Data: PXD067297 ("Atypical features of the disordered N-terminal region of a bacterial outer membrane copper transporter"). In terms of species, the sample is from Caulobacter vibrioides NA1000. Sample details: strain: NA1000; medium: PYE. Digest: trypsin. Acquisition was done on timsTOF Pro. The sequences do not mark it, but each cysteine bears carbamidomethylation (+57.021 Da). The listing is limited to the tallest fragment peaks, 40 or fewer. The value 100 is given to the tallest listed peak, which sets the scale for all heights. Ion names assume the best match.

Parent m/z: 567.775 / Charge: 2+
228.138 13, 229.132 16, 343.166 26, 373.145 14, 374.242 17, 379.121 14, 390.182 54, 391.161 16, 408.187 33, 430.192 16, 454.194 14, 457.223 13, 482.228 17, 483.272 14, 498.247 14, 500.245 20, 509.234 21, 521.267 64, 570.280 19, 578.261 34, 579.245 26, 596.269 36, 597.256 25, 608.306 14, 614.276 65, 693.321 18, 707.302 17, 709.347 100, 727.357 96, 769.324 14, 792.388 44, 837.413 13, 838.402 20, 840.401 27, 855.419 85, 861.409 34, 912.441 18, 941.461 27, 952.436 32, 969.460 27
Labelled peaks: 408.187: y4 | 521.267: y5 | 608.306: y6 | 792.388: y8 | 228.138: b2 | 343.166: b3 | 614.276: b6 | 727.357: b7 | 855.419: b8 | 912.441: b9 | 969.460: b10 | 391.161: y4-NH3 | 509.234: b5-H2O | 596.269: b6-H2O | 597.256: b6-NH3 | 709.347: b7-H2O | 837.413: b8-H2O | 838.402: b8-NH3 | 952.436: b10-NH3
Plausible peptides:
  LNDPSSIQGGF (prob. 0.99)
PTMs: none
Matched intensity: 63%
Bond coverage: 8 of 10
Protein match: Vitamin B12 receptor (CCNA_01826, A0A0H3C7I0)
Protein positions: 121-131
Observed mass: 1133.535 Da
Stretches of unproven order: L1-N2, P4-S5